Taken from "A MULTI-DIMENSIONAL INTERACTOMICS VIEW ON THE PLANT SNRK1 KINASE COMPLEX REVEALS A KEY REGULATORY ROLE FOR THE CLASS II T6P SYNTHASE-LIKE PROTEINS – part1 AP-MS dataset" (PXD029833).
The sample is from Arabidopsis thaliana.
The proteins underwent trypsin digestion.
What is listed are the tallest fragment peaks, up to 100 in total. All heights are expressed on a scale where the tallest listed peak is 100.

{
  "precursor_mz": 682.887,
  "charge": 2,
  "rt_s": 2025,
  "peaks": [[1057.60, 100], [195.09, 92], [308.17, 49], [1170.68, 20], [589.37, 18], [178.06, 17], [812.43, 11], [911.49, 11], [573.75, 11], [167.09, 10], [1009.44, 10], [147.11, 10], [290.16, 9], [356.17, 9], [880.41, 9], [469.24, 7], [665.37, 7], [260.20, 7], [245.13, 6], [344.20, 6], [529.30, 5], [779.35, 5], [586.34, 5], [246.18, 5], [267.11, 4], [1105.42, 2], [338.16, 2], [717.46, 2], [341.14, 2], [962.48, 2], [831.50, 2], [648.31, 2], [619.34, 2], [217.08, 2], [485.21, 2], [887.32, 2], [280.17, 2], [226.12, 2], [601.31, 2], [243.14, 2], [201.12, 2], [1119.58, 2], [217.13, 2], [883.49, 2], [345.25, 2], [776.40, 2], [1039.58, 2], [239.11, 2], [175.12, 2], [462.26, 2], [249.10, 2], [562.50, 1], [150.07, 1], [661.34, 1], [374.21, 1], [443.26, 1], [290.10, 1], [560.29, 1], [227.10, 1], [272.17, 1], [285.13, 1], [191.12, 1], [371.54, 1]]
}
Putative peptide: GHLPENKPFVVK - very high, 99%
Modifications: none; Explained intensity: 71%; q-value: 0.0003; Precursor neutral mass: 1363.759 Da; Residues whose order the peaks leave open: G1-H2, P4-E5, P8-F9
Fragment matches: 147.11 -> y1, 246.18 -> y2, 345.25 -> y3, 589.37 -> y5, 717.46 -> y6, 831.50 -> y7, 1057.60 -> y9, 529.30 -> y9^2+, 1170.68 -> y10, 195.09 -> b2, 308.17 -> b3, 648.31 -> b6, 776.40 -> b7, 1119.58 -> b10, 560.29 -> b10^2+, 1039.58 -> y9-H2O, 290.16 -> b3-H2O, 167.09 -> a2, 280.17 -> a3, 227.10 -> int(PE), 243.14 -> int(NK), 245.13 -> int(PF), 341.14 -> int(PEN), 344.20 -> int(PFV), 443.26 -> int(PFVV), 469.24 -> int(PENK)